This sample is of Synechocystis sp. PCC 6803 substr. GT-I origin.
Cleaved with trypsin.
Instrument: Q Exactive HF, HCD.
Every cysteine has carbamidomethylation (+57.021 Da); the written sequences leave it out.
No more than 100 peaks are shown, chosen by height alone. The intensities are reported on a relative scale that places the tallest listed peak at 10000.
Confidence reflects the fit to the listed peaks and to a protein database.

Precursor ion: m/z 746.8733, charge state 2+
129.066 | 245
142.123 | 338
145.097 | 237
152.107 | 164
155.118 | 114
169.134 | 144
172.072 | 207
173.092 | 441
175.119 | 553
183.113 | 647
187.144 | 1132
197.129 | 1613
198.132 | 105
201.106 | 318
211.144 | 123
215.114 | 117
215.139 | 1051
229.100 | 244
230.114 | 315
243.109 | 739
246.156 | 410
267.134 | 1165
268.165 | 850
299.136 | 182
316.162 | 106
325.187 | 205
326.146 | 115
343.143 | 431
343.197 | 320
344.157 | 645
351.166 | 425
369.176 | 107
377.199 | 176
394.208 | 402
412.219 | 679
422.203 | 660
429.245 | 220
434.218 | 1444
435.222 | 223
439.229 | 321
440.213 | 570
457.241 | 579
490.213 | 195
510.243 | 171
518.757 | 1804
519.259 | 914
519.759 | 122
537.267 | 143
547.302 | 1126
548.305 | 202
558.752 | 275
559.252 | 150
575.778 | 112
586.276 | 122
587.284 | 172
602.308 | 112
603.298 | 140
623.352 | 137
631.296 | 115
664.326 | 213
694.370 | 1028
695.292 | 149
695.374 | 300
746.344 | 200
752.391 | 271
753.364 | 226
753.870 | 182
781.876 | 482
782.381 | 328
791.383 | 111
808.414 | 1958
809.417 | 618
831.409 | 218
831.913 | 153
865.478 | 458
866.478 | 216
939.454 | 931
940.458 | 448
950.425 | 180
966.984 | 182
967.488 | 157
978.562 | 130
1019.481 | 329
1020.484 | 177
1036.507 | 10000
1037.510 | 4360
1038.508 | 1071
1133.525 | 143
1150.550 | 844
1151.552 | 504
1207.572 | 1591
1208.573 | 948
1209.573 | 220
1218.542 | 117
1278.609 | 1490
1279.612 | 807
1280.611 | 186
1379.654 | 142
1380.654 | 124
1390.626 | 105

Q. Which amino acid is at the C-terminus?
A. Residue: arginine (R).

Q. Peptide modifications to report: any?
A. No reportable modification.

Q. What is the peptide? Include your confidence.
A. LTAGNPMNFLGMAR [0.99]

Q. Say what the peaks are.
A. y1 = 175.119, y2 = 246.156, y3 = 377.199, y4 = 434.218, y5 = 547.302, y6 = 694.370, y7 = 808.414, y8 = 939.454, y9 = 1036.507, y9²⁺ = 518.757, y10 = 1150.550, y10²⁺ = 575.778, y11 = 1207.572, y12 = 1278.609, y13 = 1379.654, b2 = 215.139, b4 = 343.197, b5 = 457.241, y7-NH3 = 791.383, y9-NH3 = 1019.481, y9-NH3²⁺ = 510.243, y10-NH3 = 1133.525, y12-NH3²⁺ = 631.296, b2-H2O = 197.129, b3-H2O = 268.165, b4-H2O = 325.187, b5-H2O = 439.229, b5-NH3 = 440.213, b6-NH3 = 537.267, a2 = 187.144, a5 = 429.245, TA-CO internal = 145.097, GN internal = 172.072, TA internal = 173.092, PM-CO internal = 201.106, PM internal = 229.100, TAG internal = 230.114, AGN internal = 243.109, NPM internal = 343.143, TAGN internal = 344.157, PMNF internal = 490.213, PMNFL internal = 603.298, b2-H2O 13C = 198.132, y4 13C = 435.222, y9²⁺ 13C = 519.259, y9²⁺ 13C2 = 519.759, y5 13C = 548.305, y6 13C = 695.374, y7 13C = 809.417, y8 13C = 940.458, y9-NH3 13C = 1020.484, y9 13C = 1037.510, y9 13C2 = 1038.508, y10 13C = 1151.552, y11 13C = 1208.573, y11 13C2 = 1209.573, y12 13C = 1279.612, y12 13C2 = 1280.611, y13 13C = 1380.654
Probable second peptide in the scan: AGEGPTLIEALTYR (2+), giving b2 = 129.066, y5 = 623.352, y6 = 752.391, y7 = 865.478, y8 = 978.562